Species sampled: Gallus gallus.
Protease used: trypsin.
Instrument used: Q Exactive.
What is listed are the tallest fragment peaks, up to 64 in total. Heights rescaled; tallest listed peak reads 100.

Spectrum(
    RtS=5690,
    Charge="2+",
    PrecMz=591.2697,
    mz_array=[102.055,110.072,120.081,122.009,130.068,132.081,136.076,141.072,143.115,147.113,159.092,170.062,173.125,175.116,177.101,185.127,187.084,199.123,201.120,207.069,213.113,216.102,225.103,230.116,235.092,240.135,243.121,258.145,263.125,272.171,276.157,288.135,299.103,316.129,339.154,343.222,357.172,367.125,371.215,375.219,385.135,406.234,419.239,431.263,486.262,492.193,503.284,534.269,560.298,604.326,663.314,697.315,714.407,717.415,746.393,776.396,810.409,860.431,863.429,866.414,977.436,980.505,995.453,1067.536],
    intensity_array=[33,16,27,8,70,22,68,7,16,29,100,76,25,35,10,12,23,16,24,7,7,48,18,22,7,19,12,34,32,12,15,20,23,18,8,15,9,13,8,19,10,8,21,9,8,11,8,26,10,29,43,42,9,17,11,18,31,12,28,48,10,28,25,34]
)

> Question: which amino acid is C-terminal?
Lysine, K.

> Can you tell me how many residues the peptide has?
Peptide length = 9 residues.

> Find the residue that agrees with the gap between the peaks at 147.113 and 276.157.
Observed difference: 129.044. Matching residue: glutamate (E). Residue mass: 129.043.

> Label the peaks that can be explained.
| m/z | ion |
|---|---|
| 147.113 | y(1) |
| 276.157 | y(2) |
| 375.219 | y(3) |
| 503.284 | y(4) |
| 604.326 | y(5) |
| 717.415 | y(6) |
| 866.414 | y(7) |
| 995.453 | y(8) |
| 316.129 | b(2) |
| 258.145 | y(2)-H2O |
| 486.262 | y(4)-NH3 |
| 977.436 | y(8)-H2O |
| 288.135 | a(2) |
| 492.193 | internal C[Methylthio]LTQ |
| 102.055 | immonium E |
| 159.092 | immonium W |

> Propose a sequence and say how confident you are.
WEC[Methylthio]LTQVEK
ID confidence: 99%
Apparently also in the isolation window: EGESLEDLMR (2+), giving y(4) 534.269, y(5) 663.314, y(6) 776.396, y(7) 863.429